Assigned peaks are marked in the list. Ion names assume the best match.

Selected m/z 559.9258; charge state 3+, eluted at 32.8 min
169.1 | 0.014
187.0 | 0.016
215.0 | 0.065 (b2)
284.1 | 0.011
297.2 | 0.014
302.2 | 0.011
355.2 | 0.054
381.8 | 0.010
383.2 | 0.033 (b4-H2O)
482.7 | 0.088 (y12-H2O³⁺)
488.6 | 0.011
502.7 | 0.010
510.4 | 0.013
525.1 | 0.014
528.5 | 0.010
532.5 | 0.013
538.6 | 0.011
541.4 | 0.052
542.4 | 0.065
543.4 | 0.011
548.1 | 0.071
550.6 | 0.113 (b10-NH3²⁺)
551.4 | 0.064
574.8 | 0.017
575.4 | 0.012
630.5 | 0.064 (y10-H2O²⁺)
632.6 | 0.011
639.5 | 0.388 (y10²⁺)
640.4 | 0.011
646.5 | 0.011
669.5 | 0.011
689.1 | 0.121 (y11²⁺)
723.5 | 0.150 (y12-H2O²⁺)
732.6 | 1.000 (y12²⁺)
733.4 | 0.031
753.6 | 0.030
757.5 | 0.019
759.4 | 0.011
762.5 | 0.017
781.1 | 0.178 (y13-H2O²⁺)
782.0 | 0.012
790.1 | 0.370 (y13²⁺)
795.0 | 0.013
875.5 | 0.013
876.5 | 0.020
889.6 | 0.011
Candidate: VDSVEEQESIYHDK (99%)
Modified residues: none
Chemical formula: C71H108N18O29
Calculated mass: 1676.7530 Da
Intensity explained: 78%
Backbone bonds with an ion: 4 of 13
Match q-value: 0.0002
Protein: DUF3866 family protein (CD630_12190, Q18B83)
Residues: 97-110
Organism: Clostridioides difficile
Measured neutral mass: 1676.756 Da

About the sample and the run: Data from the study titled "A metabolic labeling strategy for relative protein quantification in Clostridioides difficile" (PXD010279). The biological material was derived from Clostridioides difficile 630. Sample conditions: strain: 630Δerm; material: cells; extract: cytosolic protein fraction; medium: brain heart infusion (BHI) complex medium; time: late exponential phase; internal standard: 15N-labelled cells grown on 15N-CDCM. Digestion was done with trypsin. Spectra were acquired by CID fragmentation; the instrument was LTQ Orbitrap Velos. Fragment m/z values are accurate only to about 0.5.